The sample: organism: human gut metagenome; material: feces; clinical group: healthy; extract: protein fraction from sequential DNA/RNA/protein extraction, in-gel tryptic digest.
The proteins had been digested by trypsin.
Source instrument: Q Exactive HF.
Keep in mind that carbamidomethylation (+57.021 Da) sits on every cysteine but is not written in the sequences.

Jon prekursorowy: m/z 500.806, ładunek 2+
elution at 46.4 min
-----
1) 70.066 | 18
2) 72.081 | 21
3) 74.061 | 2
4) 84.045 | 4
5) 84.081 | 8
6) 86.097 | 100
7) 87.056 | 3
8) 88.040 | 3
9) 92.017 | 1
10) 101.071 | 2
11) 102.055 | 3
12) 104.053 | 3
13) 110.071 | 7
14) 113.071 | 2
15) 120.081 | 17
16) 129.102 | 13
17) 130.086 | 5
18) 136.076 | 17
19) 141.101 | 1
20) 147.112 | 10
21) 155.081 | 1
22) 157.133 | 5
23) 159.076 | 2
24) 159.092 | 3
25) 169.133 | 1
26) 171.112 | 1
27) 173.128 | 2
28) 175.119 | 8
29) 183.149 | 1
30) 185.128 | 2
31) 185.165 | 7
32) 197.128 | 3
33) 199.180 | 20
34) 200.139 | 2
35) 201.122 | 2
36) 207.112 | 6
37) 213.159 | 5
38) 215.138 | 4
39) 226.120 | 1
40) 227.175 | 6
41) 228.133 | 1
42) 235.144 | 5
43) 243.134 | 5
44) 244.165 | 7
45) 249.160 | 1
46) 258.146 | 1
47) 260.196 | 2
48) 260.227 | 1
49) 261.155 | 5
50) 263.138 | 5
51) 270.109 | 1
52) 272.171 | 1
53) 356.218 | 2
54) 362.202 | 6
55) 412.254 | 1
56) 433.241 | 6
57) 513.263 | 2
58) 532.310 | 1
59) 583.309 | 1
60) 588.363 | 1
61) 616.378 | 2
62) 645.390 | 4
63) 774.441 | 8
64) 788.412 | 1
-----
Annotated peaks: y1 = 147.112; y2 = 261.155; y3 = 362.202; y4 = 433.241; y5 = 532.310; y6 = 645.390; y7 = 774.441; b2 = 227.175; b3 = 356.218; y1-H2O = 129.102; y1-NH3 = 130.086; y5-NH3++ = 258.146; a2 = 199.180; VA internal = 171.112; LV-CO internal = 185.165; LV internal = 213.159; LE-CO internal = 215.138; LE internal = 243.134; immonium V = 72.081; immonium T = 74.061; immonium E-H2O = 84.045; immonium K-NH3 = 84.081; immonium L/I = 86.097; immonium N = 87.056; immonium E = 102.055
Best candidate: ILELVATNK
Confidence: high
PTMs: none
Elemental formula: C45H81N11O14
Monoisotopic mass: 999.5964 Da
Explained intensity: 63%
Bonds covered: 7 of 8
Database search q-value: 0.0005
Neutral mass: 999.597 Da
Residues whose order the peaks leave open: none